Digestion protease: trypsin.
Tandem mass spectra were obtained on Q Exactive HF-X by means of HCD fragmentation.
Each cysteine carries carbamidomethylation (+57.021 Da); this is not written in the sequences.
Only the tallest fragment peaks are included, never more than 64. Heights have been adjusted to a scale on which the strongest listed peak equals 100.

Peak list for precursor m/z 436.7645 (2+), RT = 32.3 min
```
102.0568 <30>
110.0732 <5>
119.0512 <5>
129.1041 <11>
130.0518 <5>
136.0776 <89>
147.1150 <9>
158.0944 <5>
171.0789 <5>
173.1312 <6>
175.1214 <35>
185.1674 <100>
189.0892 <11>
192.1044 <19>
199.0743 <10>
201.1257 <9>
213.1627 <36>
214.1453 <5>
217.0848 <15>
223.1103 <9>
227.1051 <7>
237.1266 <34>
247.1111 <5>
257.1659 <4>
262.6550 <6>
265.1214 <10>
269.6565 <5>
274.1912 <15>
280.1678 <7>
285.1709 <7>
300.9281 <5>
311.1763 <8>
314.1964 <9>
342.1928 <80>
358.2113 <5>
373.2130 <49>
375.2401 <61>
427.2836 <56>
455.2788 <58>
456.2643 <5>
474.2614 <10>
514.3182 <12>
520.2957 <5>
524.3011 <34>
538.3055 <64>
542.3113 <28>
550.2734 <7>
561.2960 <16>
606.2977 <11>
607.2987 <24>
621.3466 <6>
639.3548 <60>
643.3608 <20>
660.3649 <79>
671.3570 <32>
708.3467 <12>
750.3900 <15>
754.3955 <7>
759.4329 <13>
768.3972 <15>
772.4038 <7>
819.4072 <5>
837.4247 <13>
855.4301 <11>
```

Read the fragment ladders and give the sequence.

Precursor: m/z 436.7645; charge: 2+; neutral mass: 871.514 Da.

y series, read from the C-terminus, starting from water plus a proton (19.018):
y1 147.1150: +128.0972 = K
y3 373.2130: +226.0980 = possibly E + P (order not shown)
y4 474.2614: +101.0484 = T
y5 561.2960: +87.0346 = S
y6 660.3649: +99.0689 = V
y7 759.4329: +99.0680 = V
The last y ion falls 113.09 short of MH+, which corresponds to L/I

So far the sequence reads LVVST[226.0980 Da]K, with masses in place of the unread parts. Any L could be I.

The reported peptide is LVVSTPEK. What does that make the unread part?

226.0980 Da is PE, whose residues add up to 226.095.
Whole peptide: calculated 871.501 Da, measured 871.514.

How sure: very high, 99%
Marked peaks:
m/z 185.1674: a2
m/z 660.3649: y6
m/z 373.2130: y3
m/z 213.1627: b2
m/z 102.0568: immonium E
m/z 561.2960: y5
m/z 759.4329: y7
m/z 129.1041: y1-H2O
m/z 474.2614: y4
m/z 147.1150: y1
Looks chimeric with: RGAGISETYTVR (3+), giving y1 175.1214, y2 274.1912, b3 285.1709, b4 342.1928, y3 375.2401, b5 455.2788, y4 538.3055, b6 542.3113, y5 639.3548, b7 671.3570, y6 768.3972, b8 772.4038, y7 855.4301